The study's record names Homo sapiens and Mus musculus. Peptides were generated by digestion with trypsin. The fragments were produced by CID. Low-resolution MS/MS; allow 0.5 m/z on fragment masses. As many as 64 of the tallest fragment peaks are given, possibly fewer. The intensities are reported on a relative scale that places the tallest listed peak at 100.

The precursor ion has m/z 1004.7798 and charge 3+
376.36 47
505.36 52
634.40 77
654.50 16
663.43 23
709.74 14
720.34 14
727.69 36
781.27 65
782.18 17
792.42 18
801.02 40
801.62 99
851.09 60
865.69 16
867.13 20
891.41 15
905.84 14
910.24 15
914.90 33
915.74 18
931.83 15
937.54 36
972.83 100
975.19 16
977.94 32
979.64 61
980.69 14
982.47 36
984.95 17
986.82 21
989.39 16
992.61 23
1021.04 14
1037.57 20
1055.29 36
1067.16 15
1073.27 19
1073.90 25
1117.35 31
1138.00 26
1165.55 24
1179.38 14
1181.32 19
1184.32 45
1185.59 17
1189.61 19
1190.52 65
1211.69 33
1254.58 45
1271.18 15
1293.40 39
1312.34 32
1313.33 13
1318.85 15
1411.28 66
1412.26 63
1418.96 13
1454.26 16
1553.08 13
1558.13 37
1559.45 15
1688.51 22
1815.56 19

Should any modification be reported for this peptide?
Yes - oxidation on M6, carbamidomethylation on C16 and a TMT 6/10/11-plex tag on K22.

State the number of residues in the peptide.
Length: 22 residues.

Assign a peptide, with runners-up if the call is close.
  TTPQYM[Oxidation]EGMEQVFEQC[Carbamidomethyl]QQFEEK[TMT6plex] - 95%

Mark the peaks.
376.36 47 y1
505.36 52 y2
634.40 77 y3
654.50 16 n/a
663.43 23 y8²⁺
709.74 14 n/a
720.34 14 n/a
727.69 36 y9²⁺
781.27 65 y4
782.18 17 y4+i
792.42 18 n/a
801.02 40 n/a
801.62 99 n/a
851.09 60 y11²⁺
865.69 16 n/a
867.13 20 b7
891.41 15 y5-H2O
905.84 14 y12-H2O²⁺
910.24 15 n/a
914.90 33 y12²⁺
915.74 18 n/a
931.83 15 n/a
937.54 36 n/a
972.83 100 n/a
975.19 16 n/a
977.94 32 n/a
979.64 61 y13²⁺
980.69 14 n/a
982.47 36 n/a
984.95 17 n/a
986.82 21 n/a
989.39 16 n/a
992.61 23 n/a
1021.04 14 n/a
1037.57 20 y6
1055.29 36 b9
1067.16 15 n/a
1073.27 19 n/a
1073.90 25 y15²⁺
1117.35 31 n/a
1138.00 26 y16²⁺
1165.55 24 n/a
1179.38 14 y7-H2O
1181.32 19 n/a
1184.32 45 b10
1185.59 17 n/a
1189.61 19 n/a
1190.52 65 n/a
1211.69 33 y17²⁺
1254.58 45 b20²⁺
1271.18 15 n/a
1293.40 39 y18²⁺
1312.34 32 b11
1313.33 13 b11+i
1318.85 15 b21²⁺
1411.28 66 b12
1412.26 63 b12+i
1418.96 13 n/a
1454.26 16 n/a
1553.08 13 n/a
1558.13 37 n/a
1559.45 15 n/a
1688.51 22 n/a
1815.56 19 b15